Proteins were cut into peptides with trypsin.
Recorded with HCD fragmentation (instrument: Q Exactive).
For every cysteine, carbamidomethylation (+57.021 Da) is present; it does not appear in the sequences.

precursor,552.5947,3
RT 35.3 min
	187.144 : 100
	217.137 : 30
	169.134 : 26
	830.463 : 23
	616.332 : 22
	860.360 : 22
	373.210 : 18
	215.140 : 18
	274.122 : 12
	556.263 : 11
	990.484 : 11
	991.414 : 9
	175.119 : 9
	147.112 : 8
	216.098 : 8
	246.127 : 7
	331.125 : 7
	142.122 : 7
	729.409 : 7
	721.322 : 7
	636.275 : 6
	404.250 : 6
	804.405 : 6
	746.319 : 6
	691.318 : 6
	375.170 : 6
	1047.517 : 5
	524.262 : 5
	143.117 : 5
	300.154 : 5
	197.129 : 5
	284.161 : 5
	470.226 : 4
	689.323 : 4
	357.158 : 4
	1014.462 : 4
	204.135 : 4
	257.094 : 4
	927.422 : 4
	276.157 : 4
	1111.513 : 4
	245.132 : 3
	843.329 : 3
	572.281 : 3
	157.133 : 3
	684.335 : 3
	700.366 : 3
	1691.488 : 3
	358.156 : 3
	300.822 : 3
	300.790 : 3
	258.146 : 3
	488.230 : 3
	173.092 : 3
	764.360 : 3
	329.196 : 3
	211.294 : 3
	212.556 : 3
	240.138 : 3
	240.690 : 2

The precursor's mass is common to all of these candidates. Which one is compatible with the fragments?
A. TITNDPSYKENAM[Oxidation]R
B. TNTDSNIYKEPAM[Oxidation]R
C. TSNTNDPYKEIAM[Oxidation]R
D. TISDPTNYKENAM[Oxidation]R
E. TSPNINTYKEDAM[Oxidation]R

A: TITNDPSYKENAM[Oxidation]R.

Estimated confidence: 0.99
Peak identities:
mz,ion
175.119,y1+
187.144,a2+
197.129,b2-H2O+
215.140,b2+
331.125,int. TND
524.262,y9-CH4SO++
556.263,y9++
636.275,y5+
689.323,y12-CH4SO++
721.322,y12++
764.360,y6+
927.422,y7+
1014.462,y8+
1047.517,y9-CH4SO+
1111.513,y9+